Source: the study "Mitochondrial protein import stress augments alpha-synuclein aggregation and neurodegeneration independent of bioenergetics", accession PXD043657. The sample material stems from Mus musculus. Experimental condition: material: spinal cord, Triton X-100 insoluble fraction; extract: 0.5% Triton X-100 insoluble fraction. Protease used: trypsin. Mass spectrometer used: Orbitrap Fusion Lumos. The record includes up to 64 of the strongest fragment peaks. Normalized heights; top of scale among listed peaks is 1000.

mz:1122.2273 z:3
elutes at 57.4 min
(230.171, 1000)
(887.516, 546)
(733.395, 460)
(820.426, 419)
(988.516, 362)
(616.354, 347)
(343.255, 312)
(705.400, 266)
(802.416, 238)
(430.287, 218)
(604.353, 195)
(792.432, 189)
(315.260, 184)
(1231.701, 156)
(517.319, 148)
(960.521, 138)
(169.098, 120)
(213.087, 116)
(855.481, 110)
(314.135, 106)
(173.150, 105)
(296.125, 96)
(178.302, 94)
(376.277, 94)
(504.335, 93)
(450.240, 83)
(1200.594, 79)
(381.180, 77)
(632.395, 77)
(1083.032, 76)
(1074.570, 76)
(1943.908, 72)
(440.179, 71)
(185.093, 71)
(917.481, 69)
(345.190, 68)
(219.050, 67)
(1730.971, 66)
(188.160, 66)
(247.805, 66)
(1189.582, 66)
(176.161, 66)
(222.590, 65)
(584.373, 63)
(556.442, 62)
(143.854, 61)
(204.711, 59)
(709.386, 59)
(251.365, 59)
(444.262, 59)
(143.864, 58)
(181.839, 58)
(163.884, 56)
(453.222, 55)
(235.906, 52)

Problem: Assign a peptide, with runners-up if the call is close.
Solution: [TMT6plex]-LSSSESPAPDTGSSAASGEADTSRPGTQQK[TMT6plex]
Chance of being right: 99%

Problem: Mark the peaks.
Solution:
- whole tag, 230.171
- y6, 887.516
- b5, 733.395
- b6, 820.426
- b8, 988.516
- y9^2+, 616.354
- b1, 343.255
- a5, 705.400
- y13^2+, 802.416
- b2, 430.287
- b4, 604.353
- a6, 792.432
- a1, 315.260
- y9, 1231.701
- b3, 517.319
- a8, 960.521
- int(PA), 169.098
- int(PD), 213.087
- int(ESP), 314.135
- int(ESP-H2O), 296.125
- y1, 376.277
- y2, 504.335
- b10, 1200.594
- int(PAPD), 381.180
- y3, 632.395
- y20^2+, 1083.032
- int(SP), 185.093
- b7, 917.481
- int(TSR), 345.190
- y11^2+, 709.386
- y6^2+, 444.262

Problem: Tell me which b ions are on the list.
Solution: b1, b2, b3, b4, b5, b6, b7, b8 and b10.